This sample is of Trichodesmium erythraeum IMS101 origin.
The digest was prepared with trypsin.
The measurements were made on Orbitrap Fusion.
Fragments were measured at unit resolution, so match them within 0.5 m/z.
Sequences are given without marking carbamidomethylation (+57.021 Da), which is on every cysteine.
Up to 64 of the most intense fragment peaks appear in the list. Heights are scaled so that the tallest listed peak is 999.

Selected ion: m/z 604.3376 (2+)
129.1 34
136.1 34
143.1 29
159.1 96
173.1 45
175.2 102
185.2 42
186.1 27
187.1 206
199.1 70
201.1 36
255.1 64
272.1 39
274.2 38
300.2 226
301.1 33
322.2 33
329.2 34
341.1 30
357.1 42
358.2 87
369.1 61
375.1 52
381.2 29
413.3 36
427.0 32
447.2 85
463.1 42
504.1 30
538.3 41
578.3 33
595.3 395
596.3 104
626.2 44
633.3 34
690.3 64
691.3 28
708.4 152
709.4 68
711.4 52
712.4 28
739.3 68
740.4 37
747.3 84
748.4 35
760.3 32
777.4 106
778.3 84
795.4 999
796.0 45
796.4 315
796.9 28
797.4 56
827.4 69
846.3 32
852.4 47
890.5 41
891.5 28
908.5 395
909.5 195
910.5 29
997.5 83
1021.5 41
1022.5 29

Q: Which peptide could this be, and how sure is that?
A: {"DALISLGYTVR": 0.99}

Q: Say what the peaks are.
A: {"y7": 795.4, "y8": 908.5, "b3": 300.2, "b2": 187.1, "y8 iso1": 909.5, "y6": 708.4, "y7-H2O": 777.4, "y1": 175.2, "a2": 159.1, "y3-NH3": 358.2, "y6 iso1": 709.4, "y6-H2O": 690.3, "y3": 375.1, "y3-H2O": 357.1, "y4": 538.3, "y9": 1021.5, "y8-H2O": 890.5, "a3": 272.1, "y2": 274.2, "b4": 413.3, "Imm-Y": 136.1, "y5-NH3": 578.3, "y9 iso1": 1022.5}

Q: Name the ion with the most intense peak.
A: The ion y7 gives the peak at m/z 795.4; it corresponds to the last 7 residues (SLGYTVR), charge 1+.

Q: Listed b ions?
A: b2, b3 and b4.

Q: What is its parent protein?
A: NYN domain-containing protein (Tery_4322, Q10WQ8), residues 64 to 74.

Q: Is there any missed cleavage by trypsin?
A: No, none.